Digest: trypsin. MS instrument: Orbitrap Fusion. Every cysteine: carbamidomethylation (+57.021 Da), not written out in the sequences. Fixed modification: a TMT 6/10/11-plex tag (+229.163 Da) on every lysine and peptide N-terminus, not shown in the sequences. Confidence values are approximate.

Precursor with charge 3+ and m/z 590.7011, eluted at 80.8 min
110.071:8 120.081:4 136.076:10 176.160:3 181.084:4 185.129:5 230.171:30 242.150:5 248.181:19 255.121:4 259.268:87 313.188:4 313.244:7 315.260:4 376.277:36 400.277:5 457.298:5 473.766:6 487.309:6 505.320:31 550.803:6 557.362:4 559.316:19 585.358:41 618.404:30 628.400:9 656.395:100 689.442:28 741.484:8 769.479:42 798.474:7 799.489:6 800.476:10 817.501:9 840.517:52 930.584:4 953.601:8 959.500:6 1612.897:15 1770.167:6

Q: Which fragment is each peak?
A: {"int AI": 185.13, "tag ion": 230.17, "int LQ": 242.15, "int QAI": 313.19, "y1": 376.28, "b2": 400.28, "b3": 457.30, "y2-H2O": 487.31, "y2": 505.32, "a4": 557.36, "b4": 585.36, "y3": 618.40, "a5": 628.40, "b5": 656.40, "y4": 689.44, "a6": 741.48, "b6": 769.48, "y5-H2O": 799.49, "y5-NH3": 800.48, "y5": 817.50, "b7": 840.52, "y6": 930.58, "b8": 953.60}

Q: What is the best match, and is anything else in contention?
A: GLGQAIALQALEK
Chance of being right: 0.99

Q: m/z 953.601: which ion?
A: m/z 953.601 represents b8, namely the first 8 residues (GLGQAIAL), charge 1+.

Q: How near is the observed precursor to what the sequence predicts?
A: Theoretical m/z = 590.7012, thus error = -0.1 ppm.